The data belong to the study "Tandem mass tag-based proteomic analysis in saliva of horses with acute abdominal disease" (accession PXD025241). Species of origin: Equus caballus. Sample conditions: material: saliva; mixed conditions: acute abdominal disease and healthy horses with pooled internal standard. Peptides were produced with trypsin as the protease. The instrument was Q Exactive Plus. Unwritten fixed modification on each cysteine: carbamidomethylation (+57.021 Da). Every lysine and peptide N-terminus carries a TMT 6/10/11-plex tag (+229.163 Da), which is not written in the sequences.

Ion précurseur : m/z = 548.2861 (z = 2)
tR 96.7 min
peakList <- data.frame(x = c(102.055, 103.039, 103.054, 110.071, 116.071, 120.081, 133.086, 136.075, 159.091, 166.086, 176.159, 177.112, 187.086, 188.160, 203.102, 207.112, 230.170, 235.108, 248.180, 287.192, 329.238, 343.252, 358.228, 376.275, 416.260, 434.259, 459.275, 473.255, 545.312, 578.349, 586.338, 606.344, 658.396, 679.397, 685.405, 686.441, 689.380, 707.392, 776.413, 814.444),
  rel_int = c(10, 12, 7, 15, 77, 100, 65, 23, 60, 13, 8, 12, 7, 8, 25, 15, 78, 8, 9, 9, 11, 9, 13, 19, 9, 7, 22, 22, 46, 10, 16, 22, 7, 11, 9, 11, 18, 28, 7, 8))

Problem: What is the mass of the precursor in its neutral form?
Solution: Neutral mass = 2 × (m/z − 1.00728) = 1094.558 Da.

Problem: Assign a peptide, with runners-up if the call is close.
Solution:
- GATFTWSP (99%)

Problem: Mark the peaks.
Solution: 116.07 is y1+, 120.08 is imm. F, 159.09 is imm. W, 203.10 is y2+, 230.17 is intact tag, 287.19 is b1+, 358.23 is b2+, 459.28 is b3+, 578.35 is a4+, 606.34 is b4+, 679.40 is a5+, 689.38 is b5-H2O+, 707.39 is b5+

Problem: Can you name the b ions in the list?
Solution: b1, b2, b3, b4 and b5.

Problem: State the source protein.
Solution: Ig-like domain-containing protein (A0A9L0SDG9), residues 188 to 195 (other genes whose proteins hold it: 8).

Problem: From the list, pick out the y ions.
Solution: y1 and y2.

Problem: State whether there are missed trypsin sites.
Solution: None were missed.